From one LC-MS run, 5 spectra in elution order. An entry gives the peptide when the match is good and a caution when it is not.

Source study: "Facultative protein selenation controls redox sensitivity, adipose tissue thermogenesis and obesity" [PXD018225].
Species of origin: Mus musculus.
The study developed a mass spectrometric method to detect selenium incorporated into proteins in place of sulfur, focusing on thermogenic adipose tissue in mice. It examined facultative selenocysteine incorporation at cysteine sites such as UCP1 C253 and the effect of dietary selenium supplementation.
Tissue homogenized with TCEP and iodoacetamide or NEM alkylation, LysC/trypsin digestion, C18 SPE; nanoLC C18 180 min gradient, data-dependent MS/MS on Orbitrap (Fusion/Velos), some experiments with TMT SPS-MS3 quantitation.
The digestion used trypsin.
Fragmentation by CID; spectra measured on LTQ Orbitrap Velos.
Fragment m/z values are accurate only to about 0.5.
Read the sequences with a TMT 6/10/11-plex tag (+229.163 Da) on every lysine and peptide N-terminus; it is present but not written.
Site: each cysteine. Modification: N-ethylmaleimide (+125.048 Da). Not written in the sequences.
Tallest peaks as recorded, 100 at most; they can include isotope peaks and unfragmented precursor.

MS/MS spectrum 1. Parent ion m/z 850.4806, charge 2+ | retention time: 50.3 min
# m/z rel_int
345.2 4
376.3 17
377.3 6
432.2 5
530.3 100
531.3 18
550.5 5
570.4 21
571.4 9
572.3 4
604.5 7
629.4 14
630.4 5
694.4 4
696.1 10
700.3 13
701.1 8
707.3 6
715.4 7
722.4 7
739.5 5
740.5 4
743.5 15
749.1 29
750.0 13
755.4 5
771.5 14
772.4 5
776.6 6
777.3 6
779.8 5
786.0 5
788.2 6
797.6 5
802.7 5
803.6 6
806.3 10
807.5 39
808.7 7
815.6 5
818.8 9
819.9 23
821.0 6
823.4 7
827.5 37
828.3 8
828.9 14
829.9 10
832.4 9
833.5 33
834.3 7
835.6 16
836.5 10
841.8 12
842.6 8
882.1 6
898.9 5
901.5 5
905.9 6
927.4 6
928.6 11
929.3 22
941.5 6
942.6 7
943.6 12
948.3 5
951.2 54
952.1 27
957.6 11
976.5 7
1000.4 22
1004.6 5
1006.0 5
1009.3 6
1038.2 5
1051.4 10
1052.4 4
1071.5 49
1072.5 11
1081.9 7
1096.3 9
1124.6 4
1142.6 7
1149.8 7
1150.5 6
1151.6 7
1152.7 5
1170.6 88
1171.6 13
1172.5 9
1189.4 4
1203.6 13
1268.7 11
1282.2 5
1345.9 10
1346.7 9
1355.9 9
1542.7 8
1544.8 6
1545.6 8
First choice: DSPS[+27.9949]VWAAVPGK
Probability correct: 85%
Theoretical neutral mass: 1698.9347 Da
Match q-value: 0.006
Protein: Profilin-1 (Pfn1, P62962)
Explained peaks:
y1 376.3
y3 530.3
y4 629.4
y5 700.3
y6 771.5
y7 957.6
y9 1171.6
y10 1268.7
y11 1355.9
b1 345.2
b2 432.2
b5 743.5
b6 929.3
b7 1000.4
b8 1071.5
b9 1170.6
a5 715.4
prec-H2O++ 841.8
y1 13C 377.3
y3 13C 531.3
y4 13C 630.4
y6 13C 772.4
b8 13C 1072.5
y9 13C 1172.5

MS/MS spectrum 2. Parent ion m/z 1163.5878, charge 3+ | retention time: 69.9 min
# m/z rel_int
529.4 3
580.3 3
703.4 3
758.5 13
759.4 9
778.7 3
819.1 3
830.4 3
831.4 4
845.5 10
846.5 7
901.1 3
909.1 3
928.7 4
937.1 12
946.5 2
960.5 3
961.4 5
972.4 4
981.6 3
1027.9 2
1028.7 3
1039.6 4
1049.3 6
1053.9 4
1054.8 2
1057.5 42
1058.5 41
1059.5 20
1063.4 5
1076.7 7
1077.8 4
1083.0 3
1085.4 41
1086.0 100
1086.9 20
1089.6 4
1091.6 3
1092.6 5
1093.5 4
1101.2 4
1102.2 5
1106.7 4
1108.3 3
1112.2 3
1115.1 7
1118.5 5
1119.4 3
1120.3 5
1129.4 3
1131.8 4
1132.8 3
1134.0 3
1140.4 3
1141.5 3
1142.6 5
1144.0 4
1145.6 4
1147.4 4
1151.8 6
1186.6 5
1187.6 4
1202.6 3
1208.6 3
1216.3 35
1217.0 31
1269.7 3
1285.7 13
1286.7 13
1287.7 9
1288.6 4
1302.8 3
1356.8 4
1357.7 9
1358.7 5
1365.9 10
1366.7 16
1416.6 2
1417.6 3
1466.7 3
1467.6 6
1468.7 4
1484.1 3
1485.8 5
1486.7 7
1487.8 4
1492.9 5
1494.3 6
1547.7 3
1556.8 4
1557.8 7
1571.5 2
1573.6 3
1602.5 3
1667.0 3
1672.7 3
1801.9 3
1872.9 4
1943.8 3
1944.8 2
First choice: VLSSTINN[+0.9840]QVAEADEAAEEETPDSPGVEK
Probability correct: 50%
Alternative assignments: VLSSTIN[+0.9840]NQVAEADEAAEEETPDSPGVEK 40%
Protein: Rho GTPase-activating protein 12 (Arhgap12, Q8C0D4)
Explained peaks (first sequence):
y5 758.5
y6 845.5
y7 960.5
y8 1057.5
y11 1416.6
y15++ 909.1
b6 830.4
b11 1357.7
b12 1486.7
b13 1557.8
b14 1672.7
b15 1801.9
b16 1872.9
b16++ 937.1
b21++ 1216.3
b24++ 1365.9
y6 13C 846.5
b11 13C 1358.7
b12 13C 1487.8

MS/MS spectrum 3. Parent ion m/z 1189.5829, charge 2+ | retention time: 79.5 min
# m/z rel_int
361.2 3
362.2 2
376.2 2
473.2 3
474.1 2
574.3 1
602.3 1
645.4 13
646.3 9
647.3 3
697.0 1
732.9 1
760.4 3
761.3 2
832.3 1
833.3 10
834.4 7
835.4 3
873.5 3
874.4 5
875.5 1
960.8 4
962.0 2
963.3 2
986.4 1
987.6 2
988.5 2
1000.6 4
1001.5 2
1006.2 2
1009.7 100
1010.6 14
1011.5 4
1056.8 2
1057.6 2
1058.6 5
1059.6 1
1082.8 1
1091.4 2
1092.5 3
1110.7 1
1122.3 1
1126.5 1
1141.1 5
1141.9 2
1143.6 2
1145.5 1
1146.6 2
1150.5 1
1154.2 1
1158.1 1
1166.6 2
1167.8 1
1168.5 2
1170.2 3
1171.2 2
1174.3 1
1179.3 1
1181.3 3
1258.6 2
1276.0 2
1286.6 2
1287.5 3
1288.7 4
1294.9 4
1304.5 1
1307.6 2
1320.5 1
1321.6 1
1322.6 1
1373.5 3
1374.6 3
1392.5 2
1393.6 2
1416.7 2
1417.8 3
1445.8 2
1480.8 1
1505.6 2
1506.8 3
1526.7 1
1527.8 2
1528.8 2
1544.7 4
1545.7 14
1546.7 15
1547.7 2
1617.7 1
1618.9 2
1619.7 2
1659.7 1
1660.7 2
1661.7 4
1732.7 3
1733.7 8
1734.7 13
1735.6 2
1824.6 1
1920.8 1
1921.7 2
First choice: MPPYDEETQ[+0.9840]AIIDAAQEAR
Probability correct: 85%
Theoretical neutral mass: 2377.1310 Da
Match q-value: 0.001
Protein: Glucosidase 2 subunit beta (Prkcsh, O08795)
Explained peaks:
y6 645.4
y7 760.4
y8 873.5
y12 1287.5
y13 1416.7
y14 1545.7
y17++ 960.8
y18++ 1009.7
b1 361.2
b5 833.3
b10 1392.5
b11 1505.6
b13 1733.7
y11-H2O 1168.5
y14-H2O 1527.8
b10-H2O 1374.6
y7 13C 761.3
b5 13C 834.4
b10 13C 1393.6
y14 13C 1546.7

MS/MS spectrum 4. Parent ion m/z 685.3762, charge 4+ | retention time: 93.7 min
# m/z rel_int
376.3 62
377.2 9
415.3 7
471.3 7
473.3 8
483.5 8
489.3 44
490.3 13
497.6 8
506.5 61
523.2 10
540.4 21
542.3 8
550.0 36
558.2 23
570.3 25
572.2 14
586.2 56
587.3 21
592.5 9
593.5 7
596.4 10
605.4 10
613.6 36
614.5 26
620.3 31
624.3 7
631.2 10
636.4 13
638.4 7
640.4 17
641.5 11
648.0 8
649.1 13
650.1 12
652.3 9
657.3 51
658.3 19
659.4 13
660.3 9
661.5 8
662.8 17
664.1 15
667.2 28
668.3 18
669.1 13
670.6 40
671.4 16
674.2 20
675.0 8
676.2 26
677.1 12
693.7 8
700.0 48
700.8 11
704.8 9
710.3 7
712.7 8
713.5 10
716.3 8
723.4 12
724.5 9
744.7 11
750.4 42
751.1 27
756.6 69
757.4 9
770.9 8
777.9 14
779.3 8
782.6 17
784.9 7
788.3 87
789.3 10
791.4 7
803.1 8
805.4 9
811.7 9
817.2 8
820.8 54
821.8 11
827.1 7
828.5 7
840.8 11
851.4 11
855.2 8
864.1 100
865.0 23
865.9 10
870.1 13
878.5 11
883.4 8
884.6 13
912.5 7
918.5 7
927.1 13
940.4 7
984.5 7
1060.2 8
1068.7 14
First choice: SDSSGGYTLSDVIQSPPSAGLLK as its M+1 isotope
Probability correct: 99%
Theoretical neutral mass: 2736.4587 Da
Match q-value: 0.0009
Protein: Inhibitor of Bruton tyrosine kinase (Ibtk, Q6ZPR6)
Explained peaks:
y1 376.3
y2 489.3
y8++ 506.5
y9++ 550.0
y11++ 670.6
b7 883.4
b8 984.5
b12++ 700.0
b13++ 756.6
b15++ 864.1
b16++ 912.5
b20++ 1068.7
y2-H2O 471.3
b14++ or y14++ 820.8
y1 13C 377.2
y2 13C 490.3

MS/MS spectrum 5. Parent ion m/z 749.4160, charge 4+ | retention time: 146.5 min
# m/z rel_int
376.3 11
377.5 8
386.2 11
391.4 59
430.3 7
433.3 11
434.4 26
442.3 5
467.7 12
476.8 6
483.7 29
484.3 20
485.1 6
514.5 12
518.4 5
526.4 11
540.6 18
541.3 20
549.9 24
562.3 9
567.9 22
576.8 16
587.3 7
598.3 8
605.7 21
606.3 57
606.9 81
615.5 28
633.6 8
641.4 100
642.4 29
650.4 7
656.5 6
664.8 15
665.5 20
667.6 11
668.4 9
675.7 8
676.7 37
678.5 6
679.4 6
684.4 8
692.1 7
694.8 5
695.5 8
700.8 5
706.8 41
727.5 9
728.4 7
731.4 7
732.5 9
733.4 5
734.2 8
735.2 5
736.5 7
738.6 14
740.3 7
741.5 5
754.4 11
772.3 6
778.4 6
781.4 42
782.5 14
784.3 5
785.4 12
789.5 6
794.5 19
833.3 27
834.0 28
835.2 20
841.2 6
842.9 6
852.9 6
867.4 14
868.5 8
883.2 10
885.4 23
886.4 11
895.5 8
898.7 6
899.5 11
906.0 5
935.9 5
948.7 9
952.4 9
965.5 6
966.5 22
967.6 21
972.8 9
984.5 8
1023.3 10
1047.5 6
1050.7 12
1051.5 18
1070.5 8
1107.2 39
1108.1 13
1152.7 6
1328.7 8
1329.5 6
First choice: VISPTGNEAMVPSVCFLIPPPNK as its M+1 isotope
Probability correct: 90%
Theoretical neutral mass: 2992.6172 Da
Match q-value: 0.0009
Protein: Microtubule-actin cross-linking factor 1, isoforms 1/2/3/4 (Macf1, Q9QXZ0)
Explained peaks:
y1 376.3
y3 587.3
y4 684.4
y5 781.4
y5++ 391.4
y9++ 692.1
y11++ 785.4
y13++ 883.2
y14++ 948.7
b2 442.3
b5 727.5
b7 898.7
b11 1328.7
b11++ 664.8
b17++ 1050.7
b18++ 1107.2
y5 13C 782.5
b11 13C 1329.5